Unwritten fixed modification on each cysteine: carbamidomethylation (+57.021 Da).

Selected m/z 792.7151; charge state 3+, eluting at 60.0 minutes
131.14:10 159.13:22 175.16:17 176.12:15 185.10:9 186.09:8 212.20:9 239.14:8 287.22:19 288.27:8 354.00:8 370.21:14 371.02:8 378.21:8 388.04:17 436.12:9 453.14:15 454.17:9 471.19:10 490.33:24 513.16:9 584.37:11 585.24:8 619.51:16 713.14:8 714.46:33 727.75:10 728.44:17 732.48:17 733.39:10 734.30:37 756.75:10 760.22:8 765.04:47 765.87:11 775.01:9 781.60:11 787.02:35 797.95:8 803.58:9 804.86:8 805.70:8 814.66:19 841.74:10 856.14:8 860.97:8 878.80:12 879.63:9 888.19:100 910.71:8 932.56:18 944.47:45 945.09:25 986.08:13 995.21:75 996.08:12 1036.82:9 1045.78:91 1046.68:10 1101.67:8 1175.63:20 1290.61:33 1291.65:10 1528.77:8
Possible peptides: {"TGQTTIFVTHDQDEALELSDR": 0.99}
PTMs: none
Formula: C100H158N28O39
Calculated mass: 2375.1241 Da
Error: -0.3 ppm
Matched intensity: 60%
Observed mass: 2375.123 Da
Marked peaks:
a2	131.14
b2	159.13
y1	175.16
b3	287.22
b4-H2O	370.21
y4	490.33
b6-H2O	584.37
y5	619.51
y12++	714.46
y6	732.48
y6 M+1	733.39
y13++	765.04
prec-H2O+++	787.02
y7	803.58
y14++	814.66
y15++	888.19
y8	932.56
y17-H2O++	986.08
y17++	995.21
y18++	1045.78
b20++	1101.67
y10	1175.63
y11	1290.61
y11 M+1	1291.65
y13	1528.77

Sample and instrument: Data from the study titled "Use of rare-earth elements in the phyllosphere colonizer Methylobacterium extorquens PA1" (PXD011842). The sample under study is from Methylorubrum extorquens PA1. The protease here was trypsin. Note that the data were acquired on Orbitrap Fusion with HCD fragmentation. Fragment masses are of low resolution, good to about 0.5 m/z.